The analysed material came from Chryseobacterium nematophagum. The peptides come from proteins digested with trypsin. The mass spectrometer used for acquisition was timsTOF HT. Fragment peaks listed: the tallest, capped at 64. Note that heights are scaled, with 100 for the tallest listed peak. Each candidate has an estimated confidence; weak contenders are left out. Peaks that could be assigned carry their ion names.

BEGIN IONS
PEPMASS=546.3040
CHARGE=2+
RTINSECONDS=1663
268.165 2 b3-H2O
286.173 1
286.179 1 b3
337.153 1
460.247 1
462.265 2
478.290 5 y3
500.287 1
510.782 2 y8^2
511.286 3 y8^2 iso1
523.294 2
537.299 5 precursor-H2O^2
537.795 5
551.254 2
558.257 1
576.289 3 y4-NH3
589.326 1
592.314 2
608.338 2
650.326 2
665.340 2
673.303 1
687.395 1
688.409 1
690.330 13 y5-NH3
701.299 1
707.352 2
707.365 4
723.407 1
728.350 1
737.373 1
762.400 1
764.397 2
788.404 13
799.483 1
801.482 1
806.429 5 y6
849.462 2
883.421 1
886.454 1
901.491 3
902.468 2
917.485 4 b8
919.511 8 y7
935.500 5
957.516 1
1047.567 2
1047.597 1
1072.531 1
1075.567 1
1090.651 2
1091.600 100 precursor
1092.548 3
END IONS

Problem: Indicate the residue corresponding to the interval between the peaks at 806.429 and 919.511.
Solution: It works out to 113.082, which fits leucine or isoleucine (L/I) (residue mass 113.084).

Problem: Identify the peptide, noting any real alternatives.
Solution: ATLVNDFRR
Confidence in the match: 0.99

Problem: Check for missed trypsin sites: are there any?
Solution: 1, namely after R8.